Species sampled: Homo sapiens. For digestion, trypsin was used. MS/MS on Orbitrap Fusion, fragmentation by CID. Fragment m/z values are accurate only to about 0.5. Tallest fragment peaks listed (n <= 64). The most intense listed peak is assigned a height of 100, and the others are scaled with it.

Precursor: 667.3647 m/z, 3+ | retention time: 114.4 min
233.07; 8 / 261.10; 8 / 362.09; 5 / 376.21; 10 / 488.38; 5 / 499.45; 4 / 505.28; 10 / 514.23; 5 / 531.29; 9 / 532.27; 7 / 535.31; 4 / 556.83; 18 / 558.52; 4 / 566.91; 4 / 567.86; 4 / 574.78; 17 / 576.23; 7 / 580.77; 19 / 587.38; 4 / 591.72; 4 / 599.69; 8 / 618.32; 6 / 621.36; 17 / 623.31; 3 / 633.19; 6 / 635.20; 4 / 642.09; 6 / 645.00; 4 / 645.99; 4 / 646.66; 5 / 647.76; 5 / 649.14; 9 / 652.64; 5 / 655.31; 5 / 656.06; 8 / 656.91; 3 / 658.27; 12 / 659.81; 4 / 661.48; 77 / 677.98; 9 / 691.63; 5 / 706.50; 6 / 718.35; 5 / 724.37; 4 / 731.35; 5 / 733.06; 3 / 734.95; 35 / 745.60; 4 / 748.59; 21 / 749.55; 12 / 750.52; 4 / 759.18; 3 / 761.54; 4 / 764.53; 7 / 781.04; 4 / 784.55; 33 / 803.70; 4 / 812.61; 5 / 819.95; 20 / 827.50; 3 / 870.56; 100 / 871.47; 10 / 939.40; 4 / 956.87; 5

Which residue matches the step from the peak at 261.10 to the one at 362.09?
That is a gap of 100.99, so it matches threonine (T) (residue mass 101.05).

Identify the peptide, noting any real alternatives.
1. FLTAVNLEHPEMLEK[TMT6plex]	0.99

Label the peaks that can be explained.
  870.56 y13++
  661.48 parent-H2O+++
  734.95 y10++
  784.55 y11++
  748.59 b13++
  819.95 y12++
  580.77 y13+++
  556.83 y7++
  621.36 y8++
  505.28 y2+
  376.21 y1+
  677.98 y9++
  233.07 a2+
  261.10 b2+
  514.23 b5-H2O+
  362.09 b3+